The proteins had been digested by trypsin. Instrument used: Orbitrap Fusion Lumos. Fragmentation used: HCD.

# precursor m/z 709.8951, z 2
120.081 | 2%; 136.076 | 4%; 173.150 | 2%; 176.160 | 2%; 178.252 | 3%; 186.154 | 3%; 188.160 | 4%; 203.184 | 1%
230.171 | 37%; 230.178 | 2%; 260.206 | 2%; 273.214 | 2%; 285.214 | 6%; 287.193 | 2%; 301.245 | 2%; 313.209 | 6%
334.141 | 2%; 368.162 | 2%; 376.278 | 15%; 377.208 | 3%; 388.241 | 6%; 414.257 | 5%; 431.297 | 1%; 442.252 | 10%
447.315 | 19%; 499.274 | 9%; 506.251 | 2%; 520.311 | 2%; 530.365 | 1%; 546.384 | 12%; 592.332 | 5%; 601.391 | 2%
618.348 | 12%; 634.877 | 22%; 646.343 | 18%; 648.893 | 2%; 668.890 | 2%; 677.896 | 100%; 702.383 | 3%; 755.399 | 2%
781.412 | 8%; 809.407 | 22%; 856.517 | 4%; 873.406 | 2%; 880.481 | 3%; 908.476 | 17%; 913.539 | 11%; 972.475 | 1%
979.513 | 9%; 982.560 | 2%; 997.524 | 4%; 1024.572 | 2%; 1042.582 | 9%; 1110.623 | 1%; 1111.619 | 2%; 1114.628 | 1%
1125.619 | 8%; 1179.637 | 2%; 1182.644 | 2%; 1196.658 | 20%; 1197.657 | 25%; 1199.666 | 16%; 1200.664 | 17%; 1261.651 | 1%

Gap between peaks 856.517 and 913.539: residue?
The peaks are 57.022 apart, matching glycine (G) with residue mass 57.021.

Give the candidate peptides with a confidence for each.
(+229.16)-M(+15.99)EGFYVAK(+229.16)
ID confidence: 99%

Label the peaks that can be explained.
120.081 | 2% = immonium F; 136.076 | 4% = immonium Y; 173.150 | 2% = ?; 176.160 | 2% = ?; 178.252 | 3% = ?; 186.154 | 3% = ?; 188.160 | 4% = ?; 203.184 | 1% = ?
230.171 | 37% = cleaved tag; 230.178 | 2% = ?; 260.206 | 2% = ?; 273.214 | 2% = ?; 285.214 | 6% = ?; 287.193 | 2% = ?; 301.245 | 2% = ?; 313.209 | 6% = ?
334.141 | 2% = ?; 368.162 | 2% = ?; 376.278 | 15% = y1; 377.208 | 3% = b1; 388.241 | 6% = ?; 414.257 | 5% = ?; 431.297 | 1% = ?; 442.252 | 10% = b2-64
447.315 | 19% = y2; 499.274 | 9% = b3-64; 506.251 | 2% = b2; 520.311 | 2% = ?; 530.365 | 1% = ?; 546.384 | 12% = y3; 592.332 | 5% = ?; 601.391 | 2% = ?
618.348 | 12% = ?; 634.877 | 22% = ?; 646.343 | 18% = b4-64; 648.893 | 2% = ?; 668.890 | 2% = ?; 677.896 | 100% = precursor-64^2; 702.383 | 3% = ?; 755.399 | 2% = ?
781.412 | 8% = ?; 809.407 | 22% = b5-64; 856.517 | 4% = y5; 873.406 | 2% = b5; 880.481 | 3% = ?; 908.476 | 17% = b6-64; 913.539 | 11% = y6; 972.475 | 1% = b6
979.513 | 9% = b7-64; 982.560 | 2% = ?; 997.524 | 4% = ?; 1024.572 | 2% = y7-18; 1042.582 | 9% = y7; 1110.623 | 1% = ?; 1111.619 | 2% = ?; 1114.628 | 1% = ?
1125.619 | 8% = ?; 1179.637 | 2% = ?; 1182.644 | 2% = ?; 1196.658 | 20% = ?; 1197.657 | 25% = ?; 1199.666 | 16% = ?; 1200.664 | 17% = ?; 1261.651 | 1% = ?

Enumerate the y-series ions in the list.
y1, y2, y3, y5, y6 and y7.